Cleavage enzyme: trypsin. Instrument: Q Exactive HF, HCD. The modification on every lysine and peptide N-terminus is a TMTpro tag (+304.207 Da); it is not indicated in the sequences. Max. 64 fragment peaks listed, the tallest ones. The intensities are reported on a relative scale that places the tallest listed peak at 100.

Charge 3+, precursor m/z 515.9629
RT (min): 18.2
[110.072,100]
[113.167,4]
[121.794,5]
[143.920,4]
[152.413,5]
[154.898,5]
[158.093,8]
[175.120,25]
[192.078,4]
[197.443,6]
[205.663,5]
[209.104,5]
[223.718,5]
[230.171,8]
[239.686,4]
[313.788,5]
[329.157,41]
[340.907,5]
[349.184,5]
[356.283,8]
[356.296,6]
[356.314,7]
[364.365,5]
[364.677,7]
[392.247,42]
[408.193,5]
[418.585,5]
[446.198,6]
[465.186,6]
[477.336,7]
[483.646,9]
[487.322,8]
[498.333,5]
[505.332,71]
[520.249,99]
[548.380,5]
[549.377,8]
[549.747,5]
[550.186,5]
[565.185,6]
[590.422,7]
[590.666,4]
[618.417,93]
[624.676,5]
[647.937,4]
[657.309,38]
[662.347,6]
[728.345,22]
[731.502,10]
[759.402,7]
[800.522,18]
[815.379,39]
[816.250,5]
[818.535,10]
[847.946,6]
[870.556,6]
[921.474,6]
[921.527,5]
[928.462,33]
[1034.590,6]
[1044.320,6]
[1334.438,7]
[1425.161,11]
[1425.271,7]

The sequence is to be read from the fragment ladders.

The precursor sits at m/z 515.9629 with charge 3+, so the neutral mass is 1544.867 Da.

Stepping through the y ions from the C-terminus, beginning from water plus a proton (19.018):
y1 175.120: +156.102 = R
y3 349.184: +174.064 = a gap that could be A + C, or S + S
y5 520.249: +171.065 = a gap that could be G + N
y6 657.309: +137.060 = H
y7 728.345: +71.036 = A
y8 815.379: +87.034 = S
y9 928.462: +113.083 = L/I
From the final y ion to the full peptide (MH+): 617.41 = an unread stretch

Here is the b series, read from the N-terminus and starting from a proton (1.007):
b1 392.247: +391.240 = S with the terminal +304.21
b2 505.332: +113.085 = L/I
b3 618.417: +113.085 = L/I
b4 731.502: +113.085 = L/I
b5 818.535: +87.033 = S

These singly charged ions give only part of the sequence: SLLLSAH<171.065><174.064>R. I and L are not distinguished.

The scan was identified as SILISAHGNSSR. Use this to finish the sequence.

GN accounts for the 171.065 gap (calc. 171.064).
SS accounts for the 174.064 gap (calc. 174.064).
Peptide mass: 1544.860 Da (calculated).

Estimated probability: 0.99
Peak labels: 175.120 [y1] | 349.184 [y3] | 520.249 [y5] | 657.309 [y6] | 329.157 [y6(2+)] | 728.345 [y7] | 364.677 [y7(2+)] | 815.379 [y8] | 408.193 [y8(2+)] | 928.462 [y9] | 392.247 [b1] | 505.332 [b2] | 618.417 [b3] | 731.502 [b4] | 818.535 [b5] | 158.093 [y1-17] | 446.198 [y4-17] | 487.322 [b2-18] | 800.522 [b5-18] | 477.336 [a2] | 590.422 [a3] | 209.104 [AH internal] | 110.072 [imm. H]